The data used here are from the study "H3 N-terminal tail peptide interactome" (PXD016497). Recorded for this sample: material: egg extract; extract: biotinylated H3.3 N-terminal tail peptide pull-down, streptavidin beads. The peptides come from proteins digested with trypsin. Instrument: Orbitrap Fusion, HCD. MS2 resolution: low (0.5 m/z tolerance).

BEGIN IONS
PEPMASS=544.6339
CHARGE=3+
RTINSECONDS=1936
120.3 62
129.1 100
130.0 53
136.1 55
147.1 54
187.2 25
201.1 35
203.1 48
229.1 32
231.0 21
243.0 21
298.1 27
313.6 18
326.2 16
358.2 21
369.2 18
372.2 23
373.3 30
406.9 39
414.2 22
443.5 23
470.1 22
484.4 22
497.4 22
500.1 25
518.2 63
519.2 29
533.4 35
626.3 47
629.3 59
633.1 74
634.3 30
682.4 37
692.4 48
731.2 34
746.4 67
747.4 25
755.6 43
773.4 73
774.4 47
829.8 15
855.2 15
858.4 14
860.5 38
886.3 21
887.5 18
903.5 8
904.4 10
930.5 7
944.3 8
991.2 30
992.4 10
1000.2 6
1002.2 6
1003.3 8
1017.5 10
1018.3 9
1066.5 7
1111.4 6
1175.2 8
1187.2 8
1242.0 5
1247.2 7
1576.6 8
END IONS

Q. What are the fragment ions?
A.
m/z 147.1: y1
m/z 203.1: y3²⁺
m/z 518.2: y5
m/z 633.1: y6
m/z 746.4: y7
m/z 626.3: b6
m/z 313.6: b6²⁺
m/z 773.4: b7
m/z 886.3: b8
m/z 443.5: b8²⁺
m/z 858.4: a8
m/z 129.1: a1 or y1-H2O
m/z 231.0: y2-NH3 or y4²⁺
m/z 519.2: y5+i
m/z 634.3: y6+i
m/z 747.4: y7+i
m/z 774.4: b7+i

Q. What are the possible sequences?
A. RSPVGEFLLDGGRTK
ID confidence: 0.99

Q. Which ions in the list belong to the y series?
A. y1, y3, y5, y6 and y7.

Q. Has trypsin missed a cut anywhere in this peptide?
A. Yes, 2: after R1 and R13.

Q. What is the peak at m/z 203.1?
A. For m/z 203.1, the assignment is y3²⁺: the last 3 residues (RTK), charge 2+.

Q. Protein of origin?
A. Tuberin (tsc2.L, A0A8J1LV85), residues 1041 to 1055 (not unique: other genes encoding it, 2).